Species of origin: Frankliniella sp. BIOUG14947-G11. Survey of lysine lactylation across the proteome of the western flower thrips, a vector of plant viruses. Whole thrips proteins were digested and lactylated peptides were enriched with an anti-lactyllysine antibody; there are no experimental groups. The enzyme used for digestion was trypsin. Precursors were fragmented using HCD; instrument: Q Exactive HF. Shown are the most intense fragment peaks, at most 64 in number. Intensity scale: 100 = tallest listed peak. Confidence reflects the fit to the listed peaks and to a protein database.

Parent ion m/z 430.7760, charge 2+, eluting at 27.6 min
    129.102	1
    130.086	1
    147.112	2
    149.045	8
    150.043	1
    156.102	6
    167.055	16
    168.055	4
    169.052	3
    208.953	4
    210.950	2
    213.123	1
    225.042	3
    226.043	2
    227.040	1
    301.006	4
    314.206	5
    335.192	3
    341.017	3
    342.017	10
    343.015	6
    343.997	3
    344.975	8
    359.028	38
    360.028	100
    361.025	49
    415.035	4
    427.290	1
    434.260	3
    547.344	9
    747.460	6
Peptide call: IK[Lactyl]LVSTK
Probability correct: 0.40
Alternative assignments: anything else (confidence 0.60)
Observed mass: 859.537 Da
Assignments: 147.112 [y1]; 335.192 [y3]; 434.260 [y4]; 547.344 [y5]; 747.460 [y6]; 314.206 [b2]; 427.290 [b3]; 129.102 [y1-H2O]; 130.086 [y1-NH3]